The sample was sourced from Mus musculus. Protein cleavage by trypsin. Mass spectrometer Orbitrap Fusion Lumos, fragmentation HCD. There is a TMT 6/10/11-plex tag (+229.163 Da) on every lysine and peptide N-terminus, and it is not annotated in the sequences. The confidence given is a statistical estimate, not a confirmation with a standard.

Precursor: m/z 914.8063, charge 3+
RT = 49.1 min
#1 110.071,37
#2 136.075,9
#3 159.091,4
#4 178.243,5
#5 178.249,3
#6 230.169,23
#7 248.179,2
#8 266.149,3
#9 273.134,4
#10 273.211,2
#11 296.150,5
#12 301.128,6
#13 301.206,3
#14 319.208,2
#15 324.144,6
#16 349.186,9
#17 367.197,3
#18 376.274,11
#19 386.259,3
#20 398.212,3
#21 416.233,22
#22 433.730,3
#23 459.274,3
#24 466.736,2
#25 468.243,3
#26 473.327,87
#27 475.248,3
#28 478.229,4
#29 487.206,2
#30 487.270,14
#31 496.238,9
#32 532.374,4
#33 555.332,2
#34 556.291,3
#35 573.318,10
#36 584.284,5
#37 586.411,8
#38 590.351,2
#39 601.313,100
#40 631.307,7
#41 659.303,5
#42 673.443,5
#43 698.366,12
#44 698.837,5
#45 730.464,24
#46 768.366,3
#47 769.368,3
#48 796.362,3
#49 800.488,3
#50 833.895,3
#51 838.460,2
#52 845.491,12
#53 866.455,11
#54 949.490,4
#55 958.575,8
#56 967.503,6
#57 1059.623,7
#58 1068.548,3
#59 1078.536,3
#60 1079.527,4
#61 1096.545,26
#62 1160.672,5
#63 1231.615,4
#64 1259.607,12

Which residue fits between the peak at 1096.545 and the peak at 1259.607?
Here the gap is 163.062, a match for tyrosine (Y) with its residue mass of 163.063.

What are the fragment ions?
y1 = 376.274, y2 = 473.327, y3 = 586.411, y4 = 673.443, y5 = 730.464, y6 = 845.491, y7 = 958.575, y8 = 1059.623, y9 = 1160.672, b1 = 301.206, b2 = 416.233, b3 = 487.270, b4 = 601.313, b5 = 698.366, b7 = 866.455, b8 = 967.503, b9 = 1096.545, b10 = 1259.607, b11++ = 698.837, b4-NH3 = 584.284, b9-H2O = 1078.536, b9-NH3 = 1079.527, a1 = 273.211, a3 = 459.274, a4 = 573.318, a7 = 838.460, a9 = 1068.548, a10 = 1231.615, internal-PPA = 266.149, internal-YH-CO = 273.134, internal-HW-CO = 296.150, internal-YH = 301.128, internal-HW = 324.144, internal-PPAT = 367.197, internal-YHW = 487.206, internal-PPATE = 496.238, internal-PPATEY = 659.303, H immonium = 110.071, Y immonium = 136.075, W immonium = 159.091, intact tag = 230.169

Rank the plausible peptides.
ADANPPATEYHWTTLN(deam)GSLPK (confident)

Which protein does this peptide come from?
Nectin-1 (Nectin1, Q9JKF6), residues 271 to 291.

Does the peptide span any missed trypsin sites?
No missed cleavages.

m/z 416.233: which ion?
What appears at m/z 416.233 is b2, namely the first 2 residues (AD), charge 1+.